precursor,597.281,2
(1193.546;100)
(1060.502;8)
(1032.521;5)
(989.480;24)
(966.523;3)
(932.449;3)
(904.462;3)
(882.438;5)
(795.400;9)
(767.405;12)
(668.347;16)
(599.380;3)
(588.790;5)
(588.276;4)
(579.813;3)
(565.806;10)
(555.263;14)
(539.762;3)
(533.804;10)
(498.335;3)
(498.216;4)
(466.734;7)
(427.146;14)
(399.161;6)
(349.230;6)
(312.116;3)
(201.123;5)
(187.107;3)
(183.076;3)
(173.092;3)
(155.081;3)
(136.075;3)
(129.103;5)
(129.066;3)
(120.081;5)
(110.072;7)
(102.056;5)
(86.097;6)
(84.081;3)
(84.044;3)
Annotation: a1 (84.044); imm. L/I (86.097); imm. E (102.056); imm. H (110.072); int GA (129.066); a2 (155.081); b2 (183.076); b3 (312.116); y4 (399.161); b4 (427.146); b8++ (466.734); y5 (555.263); precursor-H2O++ (588.276); y6 (668.347); y7 (767.405); b7 (795.400); y8 (882.438); a8 (904.462); b8 (932.449); b9 (989.480); a10 (1032.521); b10 (1060.502); precursor (1193.546)
Plausible peptides:
- (pyro)-QAEDVIRHGAD, probability 99%
Formula: C49H76N16O19 | Theoretical neutral mass: 1192.5473 Da | Cleavages seen: 9 of 10 | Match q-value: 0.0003 | Protein match: Dermokine (DMKN, Q6E0U4) | Residues: 116-126 | Taxon: Homo sapiens | Order not shown by the fragments: Q1-A2

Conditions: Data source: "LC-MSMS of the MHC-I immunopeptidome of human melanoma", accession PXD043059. The sample comes from Homo sapiens. The sample: extract: MHC class I immunoprecipitated peptides. Proteolytic digestion was not part of the sample preparation. Mass spectrometer: orbitrap.